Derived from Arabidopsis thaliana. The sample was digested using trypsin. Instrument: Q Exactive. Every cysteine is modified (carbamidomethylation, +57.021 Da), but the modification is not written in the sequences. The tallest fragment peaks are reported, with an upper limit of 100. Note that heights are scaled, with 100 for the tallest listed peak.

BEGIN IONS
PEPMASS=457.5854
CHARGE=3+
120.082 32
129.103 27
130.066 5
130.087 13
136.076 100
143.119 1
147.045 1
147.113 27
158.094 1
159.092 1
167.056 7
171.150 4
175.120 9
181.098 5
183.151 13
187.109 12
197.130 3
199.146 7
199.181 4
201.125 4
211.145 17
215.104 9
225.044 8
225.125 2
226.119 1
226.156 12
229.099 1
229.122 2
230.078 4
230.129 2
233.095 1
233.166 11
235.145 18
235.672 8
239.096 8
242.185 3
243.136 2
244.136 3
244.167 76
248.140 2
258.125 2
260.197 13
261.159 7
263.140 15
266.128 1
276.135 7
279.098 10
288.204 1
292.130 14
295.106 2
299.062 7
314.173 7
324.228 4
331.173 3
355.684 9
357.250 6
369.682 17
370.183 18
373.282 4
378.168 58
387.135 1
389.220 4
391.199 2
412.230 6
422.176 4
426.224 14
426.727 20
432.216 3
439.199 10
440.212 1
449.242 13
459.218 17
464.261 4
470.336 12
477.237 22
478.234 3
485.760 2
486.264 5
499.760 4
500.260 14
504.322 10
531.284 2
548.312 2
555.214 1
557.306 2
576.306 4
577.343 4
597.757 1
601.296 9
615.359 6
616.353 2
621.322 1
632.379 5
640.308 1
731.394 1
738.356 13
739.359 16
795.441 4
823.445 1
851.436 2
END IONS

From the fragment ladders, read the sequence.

The precursor, m/z 457.5854 with charge state 3+, has neutral mass 1369.734 Da.

y ladder, read from the C-terminal end, beginning with water plus a proton (19.018):
y1 147.113: +128.095 = K
y2 244.167: +97.054 = P
y3 357.250: +113.083 = L/I
y4 504.322: +147.072 = F
y5 632.379: +128.057 = Q
y6 795.441: +163.062 = Y
End of the y ladder to MH+: 575.30 = a gap (residues unknown)

Starting from a proton (1.007), the b series reads from the N-terminus:
b2 263.140: +262.133 = a gap consistent with V + Y
b3 378.168: +115.028 = D
b4 477.237: +99.069 = V
b5 576.306: +99.069 = V
b6 739.359: +163.053 = Y

Result: <gap 262.133>DVVYQFLPK, incomplete where a mass is shown. Any L could be I.

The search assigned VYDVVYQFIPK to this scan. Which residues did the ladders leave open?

Gap 262.133 -> VY (262.132)
Whole peptide: calculated 1369.728 Da, measured 1369.734.

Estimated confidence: 99%
Peak assignments:
  120.082 Imm-F
  129.103 y1-H2O
  130.087 y1-NH3
  136.076 Imm-Y
  147.113 y1
  171.150 int. VV-CO
  183.151 int. IP-CO
  187.109 int. DV-CO
  199.146 int. VV
  211.145 int. IP
  215.104 int. DV
  226.156 y2-H2O
  233.166 int. FI-CO
  235.145 a2
  244.167 y2
  248.140 int. QF-CO
  261.159 int. FI
  263.140 b2
  276.135 int. QF
  279.098 int. YD
  292.130 int. YQ
  314.173 int. DVV
  357.250 y3
  378.168 b3
  389.220 int. QFI
  391.199 int. VYQ
  439.199 int. YQF
  449.242 a4
  477.237 b4
  504.322 y4
  548.312 a5
  576.306 b5
  615.359 y5-NH3
  632.379 y5
  739.359 b6
  795.441 y6